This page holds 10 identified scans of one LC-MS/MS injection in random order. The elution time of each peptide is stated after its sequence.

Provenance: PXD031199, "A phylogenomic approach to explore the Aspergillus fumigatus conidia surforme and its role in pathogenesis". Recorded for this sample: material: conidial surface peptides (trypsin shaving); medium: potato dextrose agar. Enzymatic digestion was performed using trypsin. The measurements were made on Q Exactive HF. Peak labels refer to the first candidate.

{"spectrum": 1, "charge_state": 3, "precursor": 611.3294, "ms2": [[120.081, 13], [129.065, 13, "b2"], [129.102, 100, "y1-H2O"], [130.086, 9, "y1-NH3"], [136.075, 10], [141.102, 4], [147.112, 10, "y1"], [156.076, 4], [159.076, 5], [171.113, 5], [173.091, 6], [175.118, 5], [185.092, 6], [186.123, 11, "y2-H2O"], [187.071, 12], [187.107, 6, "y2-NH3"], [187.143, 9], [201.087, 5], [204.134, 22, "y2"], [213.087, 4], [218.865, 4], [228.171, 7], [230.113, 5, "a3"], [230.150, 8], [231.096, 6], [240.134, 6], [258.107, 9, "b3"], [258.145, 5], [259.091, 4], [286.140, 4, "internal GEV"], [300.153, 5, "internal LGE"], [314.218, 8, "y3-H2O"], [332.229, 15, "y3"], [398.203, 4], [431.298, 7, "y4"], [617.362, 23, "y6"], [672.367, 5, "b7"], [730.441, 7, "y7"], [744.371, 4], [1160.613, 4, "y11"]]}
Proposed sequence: AGETKGKAEETLGEVKGK
Match confidence: 99%
Retention time: 31.2 min

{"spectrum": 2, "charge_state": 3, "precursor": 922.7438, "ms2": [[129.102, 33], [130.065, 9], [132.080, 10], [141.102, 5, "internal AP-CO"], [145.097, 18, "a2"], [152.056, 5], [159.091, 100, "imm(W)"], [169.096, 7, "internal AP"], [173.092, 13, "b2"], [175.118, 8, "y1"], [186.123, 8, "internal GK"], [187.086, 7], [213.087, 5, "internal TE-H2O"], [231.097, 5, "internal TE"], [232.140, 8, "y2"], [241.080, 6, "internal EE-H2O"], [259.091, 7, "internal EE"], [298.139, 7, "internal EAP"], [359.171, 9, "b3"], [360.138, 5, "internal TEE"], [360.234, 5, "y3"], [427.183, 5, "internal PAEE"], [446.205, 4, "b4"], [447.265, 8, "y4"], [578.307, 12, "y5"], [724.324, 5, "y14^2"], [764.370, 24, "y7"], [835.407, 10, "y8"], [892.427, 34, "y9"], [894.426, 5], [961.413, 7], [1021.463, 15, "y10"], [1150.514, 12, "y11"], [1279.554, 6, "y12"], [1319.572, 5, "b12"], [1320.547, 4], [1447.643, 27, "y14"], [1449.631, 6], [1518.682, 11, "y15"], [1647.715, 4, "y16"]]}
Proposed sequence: TAWSTEEEGKEAPAEEEGAGEMSKGR
Match confidence: 99%
Retention time: 38.0 min

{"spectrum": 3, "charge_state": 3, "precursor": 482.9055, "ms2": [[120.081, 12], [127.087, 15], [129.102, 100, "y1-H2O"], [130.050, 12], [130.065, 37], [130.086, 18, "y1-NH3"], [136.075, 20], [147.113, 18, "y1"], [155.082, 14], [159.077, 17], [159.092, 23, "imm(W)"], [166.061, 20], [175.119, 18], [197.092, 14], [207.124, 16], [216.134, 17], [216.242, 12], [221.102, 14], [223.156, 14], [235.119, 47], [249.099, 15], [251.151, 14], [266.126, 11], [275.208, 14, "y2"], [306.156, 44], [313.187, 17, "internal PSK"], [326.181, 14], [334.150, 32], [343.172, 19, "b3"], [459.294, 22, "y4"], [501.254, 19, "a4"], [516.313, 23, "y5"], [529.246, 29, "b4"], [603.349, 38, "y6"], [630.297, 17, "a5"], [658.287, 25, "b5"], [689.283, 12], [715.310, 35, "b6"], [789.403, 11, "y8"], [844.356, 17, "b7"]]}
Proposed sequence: GREWEGESGPSKK
Match confidence: 99%
Retention time: 25.1 min

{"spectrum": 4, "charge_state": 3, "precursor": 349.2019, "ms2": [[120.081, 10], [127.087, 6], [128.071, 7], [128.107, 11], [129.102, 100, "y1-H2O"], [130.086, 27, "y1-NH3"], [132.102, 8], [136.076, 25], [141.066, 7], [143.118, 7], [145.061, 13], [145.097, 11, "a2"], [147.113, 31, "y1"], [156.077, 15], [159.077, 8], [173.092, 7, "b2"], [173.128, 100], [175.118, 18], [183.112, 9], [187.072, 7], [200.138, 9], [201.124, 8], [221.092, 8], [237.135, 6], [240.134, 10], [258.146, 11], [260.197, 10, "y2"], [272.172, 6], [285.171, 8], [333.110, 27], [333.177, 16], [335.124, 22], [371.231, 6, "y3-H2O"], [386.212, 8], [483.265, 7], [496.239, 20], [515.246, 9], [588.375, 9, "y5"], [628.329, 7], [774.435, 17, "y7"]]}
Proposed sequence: ATVGEAKELK
Match confidence: 99%
Retention time: 24.4 min

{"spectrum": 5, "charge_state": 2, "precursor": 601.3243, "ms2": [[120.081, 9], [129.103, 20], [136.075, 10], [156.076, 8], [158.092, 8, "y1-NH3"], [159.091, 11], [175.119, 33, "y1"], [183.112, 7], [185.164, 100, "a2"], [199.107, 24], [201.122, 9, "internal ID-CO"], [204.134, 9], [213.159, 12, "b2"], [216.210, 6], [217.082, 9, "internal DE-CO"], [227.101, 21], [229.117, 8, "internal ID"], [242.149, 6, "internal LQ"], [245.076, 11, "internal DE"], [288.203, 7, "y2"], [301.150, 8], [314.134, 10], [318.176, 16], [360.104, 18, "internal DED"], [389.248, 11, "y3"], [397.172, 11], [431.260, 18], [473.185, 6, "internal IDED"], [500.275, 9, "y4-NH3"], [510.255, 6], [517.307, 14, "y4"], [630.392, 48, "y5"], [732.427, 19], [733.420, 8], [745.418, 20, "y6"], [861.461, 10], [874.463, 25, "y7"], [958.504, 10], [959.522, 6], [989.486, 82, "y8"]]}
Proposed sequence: VIDEDLQTLR
Match confidence: 99%
Retention time: 44.5 min

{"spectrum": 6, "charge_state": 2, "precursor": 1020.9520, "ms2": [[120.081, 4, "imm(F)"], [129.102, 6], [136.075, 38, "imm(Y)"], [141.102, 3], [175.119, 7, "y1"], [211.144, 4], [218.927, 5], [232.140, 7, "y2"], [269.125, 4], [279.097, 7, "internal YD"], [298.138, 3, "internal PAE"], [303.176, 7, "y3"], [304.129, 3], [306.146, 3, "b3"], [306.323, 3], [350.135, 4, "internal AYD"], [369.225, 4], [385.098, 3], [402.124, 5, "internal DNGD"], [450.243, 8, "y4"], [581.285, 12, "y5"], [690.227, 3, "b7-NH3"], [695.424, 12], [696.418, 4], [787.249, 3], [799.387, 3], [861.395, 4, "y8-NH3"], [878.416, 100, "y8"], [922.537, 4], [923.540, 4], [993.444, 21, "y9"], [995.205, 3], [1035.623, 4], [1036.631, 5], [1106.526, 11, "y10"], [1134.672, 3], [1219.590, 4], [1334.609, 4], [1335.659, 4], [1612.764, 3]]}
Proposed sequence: AAYDNGDDLIDPAEMFAGR
Match confidence: 99%
Retention time: 61.1 min

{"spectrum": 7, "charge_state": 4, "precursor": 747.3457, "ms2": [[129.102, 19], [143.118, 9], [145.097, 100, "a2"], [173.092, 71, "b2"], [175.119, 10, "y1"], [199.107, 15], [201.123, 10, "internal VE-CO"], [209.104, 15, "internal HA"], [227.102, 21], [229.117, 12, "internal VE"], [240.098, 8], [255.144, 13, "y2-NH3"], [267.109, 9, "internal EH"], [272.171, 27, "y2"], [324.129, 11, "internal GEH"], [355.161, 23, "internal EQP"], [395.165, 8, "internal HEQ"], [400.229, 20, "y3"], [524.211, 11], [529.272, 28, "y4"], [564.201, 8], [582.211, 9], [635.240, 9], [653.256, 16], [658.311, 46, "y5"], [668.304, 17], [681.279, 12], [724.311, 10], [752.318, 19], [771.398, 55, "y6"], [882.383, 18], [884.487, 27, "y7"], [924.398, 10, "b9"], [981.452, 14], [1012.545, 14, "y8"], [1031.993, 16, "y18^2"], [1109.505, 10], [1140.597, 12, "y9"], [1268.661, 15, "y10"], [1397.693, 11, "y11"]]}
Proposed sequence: TAVEEGEHAPADGTSHEQQQLLEEQPR
Match confidence: 90%
Retention time: 39.2 min

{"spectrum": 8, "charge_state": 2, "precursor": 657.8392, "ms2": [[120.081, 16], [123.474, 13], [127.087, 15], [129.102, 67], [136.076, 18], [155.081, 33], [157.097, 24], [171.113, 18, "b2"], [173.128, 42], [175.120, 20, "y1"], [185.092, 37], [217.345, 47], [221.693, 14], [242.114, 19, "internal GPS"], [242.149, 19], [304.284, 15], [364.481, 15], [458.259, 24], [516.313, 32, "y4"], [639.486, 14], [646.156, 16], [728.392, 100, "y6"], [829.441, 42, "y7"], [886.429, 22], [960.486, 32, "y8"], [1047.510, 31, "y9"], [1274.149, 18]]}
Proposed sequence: IGPSMTPDELVR
Match confidence: 99%
Retention time: 47.8 min

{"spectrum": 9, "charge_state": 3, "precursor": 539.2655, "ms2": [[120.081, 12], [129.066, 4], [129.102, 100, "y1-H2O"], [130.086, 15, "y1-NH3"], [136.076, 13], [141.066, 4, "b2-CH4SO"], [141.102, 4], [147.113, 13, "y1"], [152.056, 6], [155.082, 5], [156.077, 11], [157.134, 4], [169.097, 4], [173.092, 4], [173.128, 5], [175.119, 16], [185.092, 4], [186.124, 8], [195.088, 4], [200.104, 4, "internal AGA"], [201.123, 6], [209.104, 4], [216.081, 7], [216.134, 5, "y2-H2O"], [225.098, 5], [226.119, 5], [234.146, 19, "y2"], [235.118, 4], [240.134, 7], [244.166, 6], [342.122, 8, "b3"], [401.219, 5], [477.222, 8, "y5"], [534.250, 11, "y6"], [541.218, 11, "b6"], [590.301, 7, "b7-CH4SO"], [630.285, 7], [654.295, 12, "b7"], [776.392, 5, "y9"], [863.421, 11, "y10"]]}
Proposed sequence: M(+15.99)GHAGAIVSGGKGGADSK
Match confidence: 99%
Retention time: 23.4 min

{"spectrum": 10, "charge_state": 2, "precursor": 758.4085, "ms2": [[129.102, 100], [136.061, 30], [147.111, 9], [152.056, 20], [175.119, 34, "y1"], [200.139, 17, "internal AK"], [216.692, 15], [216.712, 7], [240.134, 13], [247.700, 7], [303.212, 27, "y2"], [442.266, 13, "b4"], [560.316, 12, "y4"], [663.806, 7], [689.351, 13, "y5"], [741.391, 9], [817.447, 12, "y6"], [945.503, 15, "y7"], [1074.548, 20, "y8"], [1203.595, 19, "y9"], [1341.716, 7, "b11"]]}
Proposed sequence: IAKEEQKEQEKR
Match confidence: 99%
Retention time: 21.1 min